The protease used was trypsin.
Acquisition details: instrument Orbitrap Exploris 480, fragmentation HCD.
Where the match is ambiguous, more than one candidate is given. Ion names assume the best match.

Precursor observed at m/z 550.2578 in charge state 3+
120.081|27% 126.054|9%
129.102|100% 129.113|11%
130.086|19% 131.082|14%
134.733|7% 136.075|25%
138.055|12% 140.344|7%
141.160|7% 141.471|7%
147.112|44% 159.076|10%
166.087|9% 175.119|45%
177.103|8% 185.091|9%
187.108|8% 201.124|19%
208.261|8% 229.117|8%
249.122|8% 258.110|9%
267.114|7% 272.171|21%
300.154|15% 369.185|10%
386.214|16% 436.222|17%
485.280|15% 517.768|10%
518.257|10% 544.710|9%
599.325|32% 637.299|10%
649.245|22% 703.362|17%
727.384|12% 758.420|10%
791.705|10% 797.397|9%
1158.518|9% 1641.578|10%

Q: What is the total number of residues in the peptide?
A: 14 residues.

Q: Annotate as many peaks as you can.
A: y1 = 175.119 | y5 = 599.325 | b5 = 649.245 | y2 = 272.171 | y3 = 386.214 | y4 = 485.280 | y6 = 727.384 | imm. R = 129.113 | y3-NH3 = 369.185

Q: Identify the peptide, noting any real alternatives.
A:
#1 M[Oxidation]KEEDVSSQNVNPR	0.98